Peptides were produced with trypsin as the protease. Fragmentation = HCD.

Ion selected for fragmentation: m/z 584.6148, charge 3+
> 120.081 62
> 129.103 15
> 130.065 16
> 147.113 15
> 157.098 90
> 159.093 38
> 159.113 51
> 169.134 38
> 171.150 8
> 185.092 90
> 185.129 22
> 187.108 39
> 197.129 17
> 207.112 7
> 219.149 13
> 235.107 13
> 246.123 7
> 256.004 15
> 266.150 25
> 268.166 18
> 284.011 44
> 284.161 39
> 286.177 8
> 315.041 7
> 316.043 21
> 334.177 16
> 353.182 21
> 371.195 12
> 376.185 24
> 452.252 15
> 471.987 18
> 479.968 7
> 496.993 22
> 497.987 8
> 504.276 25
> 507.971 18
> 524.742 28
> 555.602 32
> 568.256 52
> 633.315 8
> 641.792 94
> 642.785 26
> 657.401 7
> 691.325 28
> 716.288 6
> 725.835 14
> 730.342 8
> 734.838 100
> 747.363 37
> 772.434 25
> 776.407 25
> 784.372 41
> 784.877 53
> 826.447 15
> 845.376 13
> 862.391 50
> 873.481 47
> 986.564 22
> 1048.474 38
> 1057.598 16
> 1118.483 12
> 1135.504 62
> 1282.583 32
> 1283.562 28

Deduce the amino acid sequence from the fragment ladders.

The precursor at m/z 584.6148 with charge 3+ has a neutral mass of 1750.823 Da.

In the y series, reading runs from the C-terminus and begins at water plus a proton (19.018):
y1 147.113: +128.095 = K
y3 376.185: +229.072 = a gap (could be D + N, in either order)
y4 504.276: +128.091 = K
y5 633.315: +129.039 = E
y6 747.363: +114.048 = N
y7 862.391: +115.028 = D
y8 1048.474: +186.083 = W
y9 1135.504: +87.030 = S
y10 1282.583: +147.079 = F
MH+ exceeds the last y ion by 469.25, corresponding to unidentified residues

b series, N-terminal end first, starting from the mass of a proton (1.007):
b2 185.092: +184.085 = a gap (could be P + S, in either order)
b3 284.161: +99.069 = V
b4 371.195: +87.034 = S

Between the cleavages of b 371.195 and y 1282.583, by the precursor mass: 99.06 = V

These steps get as far as (184.085 Da)VSVFSWDNEK(229.072 Da)K, leaving the gaps open.

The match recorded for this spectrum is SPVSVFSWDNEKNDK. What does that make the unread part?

- SP: calculated 184.085, observed 184.085
- ND: calculated 229.070, observed 229.072
Peptide mass: 1750.816 Da (calculated).

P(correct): 0.99
Peak annotations:
Imm-F 120.081
y1-H2O 129.103
y1 147.113
a2 157.098
Imm-W 159.093
int VS-CO 159.113
int PV-CO 169.134
b2 185.092
int VS 187.108
int PV 197.129
int FS-CO 207.112
int FS 235.107
b3-H2O 266.150
int VSV-H2O 268.166
b3 284.161
int VSV 286.177
int SVF 334.177
b4-H2O 353.182
b4 371.195
y3 376.185
b5-H2O 452.252
y4 504.276
y8(2+) 524.742
y14(3+) 555.602
y9(2+) 568.256
y5 633.315
y10(2+) 641.792
y11(2+) 691.325
y12-H2O(2+) 725.835
y6-NH3 730.342
y12(2+) 734.838
y6 747.363
y13(2+) 784.372
y13(2+)+i 784.877
y7-NH3 845.376
y7 862.391
y8 1048.474
y9-NH3 1118.483
y9 1135.504
y10 1282.583